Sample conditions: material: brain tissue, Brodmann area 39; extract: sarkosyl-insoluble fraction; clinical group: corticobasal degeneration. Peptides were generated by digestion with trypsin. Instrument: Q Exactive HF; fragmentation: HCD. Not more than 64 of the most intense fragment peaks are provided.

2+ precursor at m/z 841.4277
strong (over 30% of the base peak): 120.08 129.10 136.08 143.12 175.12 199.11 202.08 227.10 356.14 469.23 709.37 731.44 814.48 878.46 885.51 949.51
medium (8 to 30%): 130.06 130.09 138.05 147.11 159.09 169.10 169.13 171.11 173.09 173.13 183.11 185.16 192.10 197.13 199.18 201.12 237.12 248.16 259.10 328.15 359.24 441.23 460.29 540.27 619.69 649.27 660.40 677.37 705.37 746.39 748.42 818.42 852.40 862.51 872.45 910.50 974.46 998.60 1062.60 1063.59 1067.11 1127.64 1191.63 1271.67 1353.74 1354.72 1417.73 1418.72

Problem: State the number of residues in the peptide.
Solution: The peptide is 15 residues long.

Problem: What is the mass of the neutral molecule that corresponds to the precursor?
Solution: The value is 1680.841 Da, the product of (m/z − 1.00728) and 2.

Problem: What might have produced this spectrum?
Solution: YTPEEIAM(+15.99)ATVTALR (0.99)

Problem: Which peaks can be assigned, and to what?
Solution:
Y immonium	136.08
y1	175.12
a2	237.12
TPE internal	328.15
PEE internal	356.14
y3	359.24
y4	460.29
PEEI internal	469.23
PEEIA internal	540.27
y6	660.40
y13-64^2	677.37
y13^2	709.37
y7	731.44
y8-64	814.48
y8	878.46
y9-64	885.51
y9	949.51
y10-64	998.60
y10	1062.60
y11-64	1127.64
y11	1191.63
y13-64	1353.74
y13	1417.73